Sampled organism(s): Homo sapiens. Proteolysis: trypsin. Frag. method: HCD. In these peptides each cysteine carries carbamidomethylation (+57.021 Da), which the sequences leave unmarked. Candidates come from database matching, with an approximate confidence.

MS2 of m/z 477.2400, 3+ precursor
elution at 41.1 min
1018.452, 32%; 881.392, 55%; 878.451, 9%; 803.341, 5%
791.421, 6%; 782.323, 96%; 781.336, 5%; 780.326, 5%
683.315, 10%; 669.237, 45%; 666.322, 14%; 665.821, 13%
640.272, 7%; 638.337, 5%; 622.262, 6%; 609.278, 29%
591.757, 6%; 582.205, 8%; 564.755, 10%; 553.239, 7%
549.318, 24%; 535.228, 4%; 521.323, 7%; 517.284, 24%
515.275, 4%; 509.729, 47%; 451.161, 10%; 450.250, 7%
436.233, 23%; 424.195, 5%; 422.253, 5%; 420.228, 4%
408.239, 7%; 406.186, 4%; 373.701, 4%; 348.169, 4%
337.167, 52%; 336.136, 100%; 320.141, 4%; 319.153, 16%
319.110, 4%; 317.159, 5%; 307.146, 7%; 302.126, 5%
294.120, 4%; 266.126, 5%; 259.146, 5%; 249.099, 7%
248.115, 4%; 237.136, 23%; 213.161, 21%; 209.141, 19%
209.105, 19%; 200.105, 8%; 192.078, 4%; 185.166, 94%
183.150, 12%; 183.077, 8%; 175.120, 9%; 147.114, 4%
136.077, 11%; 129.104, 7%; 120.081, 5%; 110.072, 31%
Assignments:
y2 +CR(cit)	336.136
y3 +D	451.161
y4 +M	582.205
y5 +S	669.237
y6 +L	782.323
y7 +V	881.392
y8 +H	1018.452
y8^2	509.729
y10^2 +AQ	609.278
y11^2 +I	665.821
b2 +VI	213.161
b5 +AQH	549.318
y2-NH3	319.110
y9-H2O^2	564.755
a2	185.166
a5	521.323
AQ internal	200.105
HV-CO internal	209.141
HV internal	237.136
QH internal	266.126
AQH internal	337.167
AQHV internal	436.233
IAQH internal	450.250
H immonium	110.072
y11^2+i	666.322
Leading candidate: VIAQHVLSMDCR(cit)
Est. probability: 90%
Mods: citrullination on R12 | Calculated mass: 1428.6854 Da | Share of listed intensity explained: 74% | Bond coverage: 9 of 11 | Protein match: Breast cancer anti-estrogen resistance protein 3 (BCAR3, O75815) | Protein's organism: Homo sapiens | Order not fixed by the main ion series: A3-Q4, C11-R12